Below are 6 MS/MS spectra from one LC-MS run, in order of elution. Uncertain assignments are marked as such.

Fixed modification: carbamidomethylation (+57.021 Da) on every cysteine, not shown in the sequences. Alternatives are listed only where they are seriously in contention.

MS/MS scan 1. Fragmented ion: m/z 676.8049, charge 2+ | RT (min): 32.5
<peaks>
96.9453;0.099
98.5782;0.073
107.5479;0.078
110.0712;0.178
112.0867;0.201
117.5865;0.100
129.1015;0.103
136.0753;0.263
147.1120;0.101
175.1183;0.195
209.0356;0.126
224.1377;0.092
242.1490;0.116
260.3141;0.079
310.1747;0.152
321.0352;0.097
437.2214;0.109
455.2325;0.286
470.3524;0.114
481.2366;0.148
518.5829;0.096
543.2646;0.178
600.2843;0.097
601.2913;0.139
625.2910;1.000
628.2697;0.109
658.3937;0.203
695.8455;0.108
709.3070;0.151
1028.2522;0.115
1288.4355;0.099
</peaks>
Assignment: no reliable match

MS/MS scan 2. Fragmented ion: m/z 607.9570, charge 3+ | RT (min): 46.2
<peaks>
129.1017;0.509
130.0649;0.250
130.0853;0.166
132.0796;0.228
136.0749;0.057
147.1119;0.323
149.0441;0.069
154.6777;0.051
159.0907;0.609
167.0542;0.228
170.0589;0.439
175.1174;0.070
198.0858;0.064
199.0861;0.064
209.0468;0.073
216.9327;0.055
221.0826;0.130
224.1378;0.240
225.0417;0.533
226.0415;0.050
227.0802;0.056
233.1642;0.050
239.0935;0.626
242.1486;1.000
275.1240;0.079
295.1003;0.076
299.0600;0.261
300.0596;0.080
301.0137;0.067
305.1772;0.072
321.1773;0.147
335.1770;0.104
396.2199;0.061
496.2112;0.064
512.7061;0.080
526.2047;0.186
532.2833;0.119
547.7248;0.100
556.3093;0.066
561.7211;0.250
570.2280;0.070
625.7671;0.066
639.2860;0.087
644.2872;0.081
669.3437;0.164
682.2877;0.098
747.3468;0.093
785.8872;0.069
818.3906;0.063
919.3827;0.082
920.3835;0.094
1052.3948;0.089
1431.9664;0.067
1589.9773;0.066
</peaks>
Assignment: unknown

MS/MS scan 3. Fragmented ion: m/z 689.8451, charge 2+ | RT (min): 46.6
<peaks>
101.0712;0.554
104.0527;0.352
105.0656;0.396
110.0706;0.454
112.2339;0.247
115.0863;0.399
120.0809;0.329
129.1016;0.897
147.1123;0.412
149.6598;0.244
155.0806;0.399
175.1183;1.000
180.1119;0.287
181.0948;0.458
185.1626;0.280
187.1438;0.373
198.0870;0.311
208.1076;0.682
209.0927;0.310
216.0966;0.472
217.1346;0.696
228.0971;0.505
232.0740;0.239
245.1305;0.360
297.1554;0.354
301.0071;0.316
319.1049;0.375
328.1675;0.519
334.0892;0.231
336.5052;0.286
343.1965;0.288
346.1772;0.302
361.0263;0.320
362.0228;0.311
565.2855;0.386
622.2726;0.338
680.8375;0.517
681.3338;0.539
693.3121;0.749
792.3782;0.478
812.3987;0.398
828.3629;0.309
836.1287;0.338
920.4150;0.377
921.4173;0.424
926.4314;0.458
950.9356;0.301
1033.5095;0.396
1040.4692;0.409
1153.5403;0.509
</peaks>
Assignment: MLTIQVASSGTDR
Estimated probability: 80%
Next best: none
Annotation: y1 at 175.1183, y7 at 693.3121, a2 at 217.1346, immonium Q at 101.0712, precursor-17(2+) at 681.3338, b3-18 at 328.1675, precursor-18(2+) at 680.8375, y8 at 792.3782, y10 at 1033.5095, b2 at 245.1305, immonium M at 104.0527, y6 at 622.2726, b3 at 346.1772, int TIQ at 343.1965

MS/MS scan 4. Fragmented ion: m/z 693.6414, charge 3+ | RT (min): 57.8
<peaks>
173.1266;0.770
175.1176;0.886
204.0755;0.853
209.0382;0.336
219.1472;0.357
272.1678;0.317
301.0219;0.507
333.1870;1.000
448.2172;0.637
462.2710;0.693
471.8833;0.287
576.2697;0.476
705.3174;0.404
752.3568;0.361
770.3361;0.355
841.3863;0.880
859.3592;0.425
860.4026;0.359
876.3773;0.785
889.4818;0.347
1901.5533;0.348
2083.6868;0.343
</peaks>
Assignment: unidentified

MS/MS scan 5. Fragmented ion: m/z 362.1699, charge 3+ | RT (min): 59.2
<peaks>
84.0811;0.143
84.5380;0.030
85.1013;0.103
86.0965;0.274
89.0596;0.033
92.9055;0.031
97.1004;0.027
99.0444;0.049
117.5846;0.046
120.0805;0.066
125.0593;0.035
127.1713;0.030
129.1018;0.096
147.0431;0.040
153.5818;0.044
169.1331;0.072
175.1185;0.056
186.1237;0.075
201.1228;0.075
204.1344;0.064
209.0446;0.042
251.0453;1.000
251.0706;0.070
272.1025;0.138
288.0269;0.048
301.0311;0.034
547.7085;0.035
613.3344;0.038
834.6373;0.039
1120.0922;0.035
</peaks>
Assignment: unidentified

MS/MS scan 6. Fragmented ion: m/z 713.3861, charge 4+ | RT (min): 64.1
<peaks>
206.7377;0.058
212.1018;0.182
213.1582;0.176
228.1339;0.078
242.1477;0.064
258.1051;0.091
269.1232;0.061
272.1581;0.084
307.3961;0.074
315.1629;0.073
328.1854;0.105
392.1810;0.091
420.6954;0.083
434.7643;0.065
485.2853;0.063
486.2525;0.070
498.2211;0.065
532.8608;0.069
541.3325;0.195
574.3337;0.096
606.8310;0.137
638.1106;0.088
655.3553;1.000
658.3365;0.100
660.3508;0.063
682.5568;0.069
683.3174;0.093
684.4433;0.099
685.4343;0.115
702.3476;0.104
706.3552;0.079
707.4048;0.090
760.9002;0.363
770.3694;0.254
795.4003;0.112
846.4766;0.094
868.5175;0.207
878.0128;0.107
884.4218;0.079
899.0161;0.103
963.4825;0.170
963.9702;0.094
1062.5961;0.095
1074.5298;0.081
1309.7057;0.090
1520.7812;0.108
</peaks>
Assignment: no confident match

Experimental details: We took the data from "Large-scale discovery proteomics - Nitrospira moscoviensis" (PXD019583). The sample derives from Nitrospira moscoviensis. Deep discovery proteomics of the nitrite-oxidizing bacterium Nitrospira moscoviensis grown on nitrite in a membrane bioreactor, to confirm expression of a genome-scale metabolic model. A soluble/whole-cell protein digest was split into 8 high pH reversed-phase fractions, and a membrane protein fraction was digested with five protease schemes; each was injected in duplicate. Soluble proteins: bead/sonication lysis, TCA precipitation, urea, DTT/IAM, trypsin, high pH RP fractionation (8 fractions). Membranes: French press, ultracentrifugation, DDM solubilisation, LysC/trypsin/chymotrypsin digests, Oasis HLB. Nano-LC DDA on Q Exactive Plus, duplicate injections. Enzyme used for proteolysis: trypsin.